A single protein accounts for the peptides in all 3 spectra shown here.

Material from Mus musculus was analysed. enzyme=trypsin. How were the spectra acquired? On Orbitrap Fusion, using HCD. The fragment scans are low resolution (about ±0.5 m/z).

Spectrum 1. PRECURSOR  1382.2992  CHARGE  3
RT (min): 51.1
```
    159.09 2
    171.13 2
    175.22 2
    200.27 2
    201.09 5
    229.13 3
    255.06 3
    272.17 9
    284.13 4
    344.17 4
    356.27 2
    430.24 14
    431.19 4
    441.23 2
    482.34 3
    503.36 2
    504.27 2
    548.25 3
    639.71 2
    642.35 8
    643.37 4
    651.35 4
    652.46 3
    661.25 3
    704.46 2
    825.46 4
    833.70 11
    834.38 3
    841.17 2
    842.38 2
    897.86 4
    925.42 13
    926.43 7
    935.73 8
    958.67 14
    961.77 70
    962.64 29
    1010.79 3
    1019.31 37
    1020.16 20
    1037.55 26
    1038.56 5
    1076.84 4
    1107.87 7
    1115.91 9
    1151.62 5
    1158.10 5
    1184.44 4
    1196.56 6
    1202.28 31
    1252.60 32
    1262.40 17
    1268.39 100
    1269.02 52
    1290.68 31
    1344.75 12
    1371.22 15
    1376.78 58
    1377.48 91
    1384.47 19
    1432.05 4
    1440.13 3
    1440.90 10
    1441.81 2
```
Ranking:
- FEDRIPTYEDQWSYYDDKQPYQPRPFENQHPR (prob. 99%)
Matched peaks: {"immonium W": 159.09, "y_1": 175.22, "y_2-NH3": 255.06, "y_2": 272.17, "b_7++": 430.24, "b_4": 548.25, "y_5": 651.35, "b_5": 661.25, "y_13++": 833.70, "b_13++": 834.38, "y_15++": 961.77, "y_16++": 1019.31, "y_17++": 1076.84, "b_9": 1151.62, "y_18++": 1158.10, "y_30+++": 1290.68, "b_11-NH3": 1377.48, "y_22++": 1440.13}

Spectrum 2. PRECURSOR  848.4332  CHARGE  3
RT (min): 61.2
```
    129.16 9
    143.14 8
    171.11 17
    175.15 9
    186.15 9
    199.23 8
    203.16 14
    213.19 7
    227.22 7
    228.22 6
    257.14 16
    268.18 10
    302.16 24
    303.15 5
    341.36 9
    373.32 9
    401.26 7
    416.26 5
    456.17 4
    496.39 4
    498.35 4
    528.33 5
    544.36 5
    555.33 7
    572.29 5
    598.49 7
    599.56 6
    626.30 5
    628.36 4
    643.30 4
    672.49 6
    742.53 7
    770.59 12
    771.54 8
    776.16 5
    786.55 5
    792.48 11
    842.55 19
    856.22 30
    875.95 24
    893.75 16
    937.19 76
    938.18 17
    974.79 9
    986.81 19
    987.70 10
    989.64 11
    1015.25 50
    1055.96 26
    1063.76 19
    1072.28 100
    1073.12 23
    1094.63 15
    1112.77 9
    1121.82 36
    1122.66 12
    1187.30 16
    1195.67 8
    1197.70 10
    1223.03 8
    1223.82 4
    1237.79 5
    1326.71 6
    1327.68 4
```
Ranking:
- VAMVNGVSMDNVEHAFAVQQLRK (prob. 99%)
Matched peaks: {"y_1-H2O": 129.16, "a_2": 143.14, "b_2": 171.11, "b_3": 302.16, "a_4": 373.32, "b_4": 401.26, "y_3": 416.26, "b_5-NH3": 498.35, "y_4": 544.36, "b_6-NH3": 555.33, "b_6": 572.29, "y_5": 672.49, "y_13++": 770.59, "y_7": 842.55, "y_15++": 893.75, "y_16++": 937.19, "y_17++": 986.81, "y_8": 989.64, "y_18++": 1015.25, "b_20-NH3++ or b_20-H2O++": 1055.96, "y_19++": 1072.28, "y_20++": 1121.82, "y_21++": 1187.30, "y_10": 1197.70, "y_22++": 1223.03, "y_11": 1326.71, "y_11 isotope": 1327.68}

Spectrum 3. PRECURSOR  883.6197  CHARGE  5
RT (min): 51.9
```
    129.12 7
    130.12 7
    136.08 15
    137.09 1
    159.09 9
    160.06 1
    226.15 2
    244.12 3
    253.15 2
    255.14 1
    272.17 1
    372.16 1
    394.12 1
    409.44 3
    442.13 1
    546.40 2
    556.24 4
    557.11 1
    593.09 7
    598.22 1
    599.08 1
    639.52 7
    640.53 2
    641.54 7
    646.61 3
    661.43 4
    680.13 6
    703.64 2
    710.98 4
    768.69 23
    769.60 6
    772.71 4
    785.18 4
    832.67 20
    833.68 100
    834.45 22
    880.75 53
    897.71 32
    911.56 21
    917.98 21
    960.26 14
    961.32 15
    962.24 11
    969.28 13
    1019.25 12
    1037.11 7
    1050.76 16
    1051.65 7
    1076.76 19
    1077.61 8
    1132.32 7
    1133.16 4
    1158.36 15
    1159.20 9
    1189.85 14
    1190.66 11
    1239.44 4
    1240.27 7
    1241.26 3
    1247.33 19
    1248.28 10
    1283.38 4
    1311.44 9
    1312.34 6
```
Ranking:
- LRFEDRIPTYEDQWSYYDDKQPYQPRPFENQHPR (prob. 99%)
Matched peaks: {"immonium Y": 136.08, "immonium W": 159.09, "b_2-NH3": 253.15, "y_2": 272.17, "b_4": 546.40, "y_10++": 639.52, "b_10++": 646.61, "b_5": 661.43, "y_11++": 703.64, "b_11++": 710.98, "b_12++": 768.69, "y_18+++": 772.71, "y_12++": 785.18, "b_13++": 832.67, "y_13++": 833.68, "y_14++": 897.71, "y_21+++": 917.98, "b_15++": 969.28, "y_16++": 1019.25, "b_16++": 1050.76, "y_17++": 1076.76, "b_17++": 1132.32, "y_18++": 1158.36, "b_18++": 1189.85, "y_19++": 1239.44, "b_19++": 1247.33, "y_20++": 1283.38, "b_20++": 1311.44}

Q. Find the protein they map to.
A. Tight junction protein 1 (Tjp1, P39447).